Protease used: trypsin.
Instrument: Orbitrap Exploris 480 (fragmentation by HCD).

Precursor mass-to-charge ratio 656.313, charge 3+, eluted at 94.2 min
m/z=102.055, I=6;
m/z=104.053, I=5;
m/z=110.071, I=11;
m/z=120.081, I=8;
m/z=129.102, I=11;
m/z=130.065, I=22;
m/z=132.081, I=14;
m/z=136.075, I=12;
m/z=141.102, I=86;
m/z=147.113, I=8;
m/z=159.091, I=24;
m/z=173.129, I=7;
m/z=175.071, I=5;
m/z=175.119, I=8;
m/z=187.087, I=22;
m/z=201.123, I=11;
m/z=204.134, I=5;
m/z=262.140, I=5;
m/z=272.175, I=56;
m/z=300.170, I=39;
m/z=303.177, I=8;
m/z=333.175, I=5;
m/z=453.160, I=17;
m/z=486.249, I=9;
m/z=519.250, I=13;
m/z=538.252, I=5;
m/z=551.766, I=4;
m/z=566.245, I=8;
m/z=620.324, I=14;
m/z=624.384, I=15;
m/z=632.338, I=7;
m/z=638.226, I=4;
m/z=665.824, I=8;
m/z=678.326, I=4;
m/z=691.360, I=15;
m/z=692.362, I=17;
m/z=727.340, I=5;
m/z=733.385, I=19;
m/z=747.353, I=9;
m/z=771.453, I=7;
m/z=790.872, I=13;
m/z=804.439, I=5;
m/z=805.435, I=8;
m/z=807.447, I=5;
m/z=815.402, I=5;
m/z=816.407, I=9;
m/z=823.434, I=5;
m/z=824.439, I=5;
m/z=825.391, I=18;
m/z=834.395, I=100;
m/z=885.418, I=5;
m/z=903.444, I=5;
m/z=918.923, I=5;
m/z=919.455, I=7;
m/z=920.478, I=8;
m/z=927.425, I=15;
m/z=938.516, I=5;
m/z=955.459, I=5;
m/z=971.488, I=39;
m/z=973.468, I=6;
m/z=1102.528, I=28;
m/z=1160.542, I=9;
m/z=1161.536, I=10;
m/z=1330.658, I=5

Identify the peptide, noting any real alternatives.
LWSSYDIMHTTISEGAR (99%)

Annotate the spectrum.
175.119  y1
303.177  y3
519.250  y5
632.338  y6
733.385  y7
971.488  y9
486.249  y9++
1102.528  y10
551.766  y10++
1330.658  y12
665.824  y12++
747.353  y13++
790.872  y14++
834.395  y15++
927.425  y16++
300.170  b2
825.391  y15-H2O++
918.923  y16-NH3++
272.175  a2
173.129  internal-IS-CO
175.071  internal-SS
201.123  internal-IS
453.160  internal-SSYD
102.055  imm(E)
104.053  imm(M)
110.071  imm(H)
136.075  imm(Y)
159.091  imm(W)
Likely interfering peptide: ASTLHSFASAADLASSLADK, charge 3, m/z 655.00; its peaks: y1 147.113, y2 262.140, y3 333.175, y6 620.324, y7 691.360, y8 804.439, b8 815.402, b10 973.468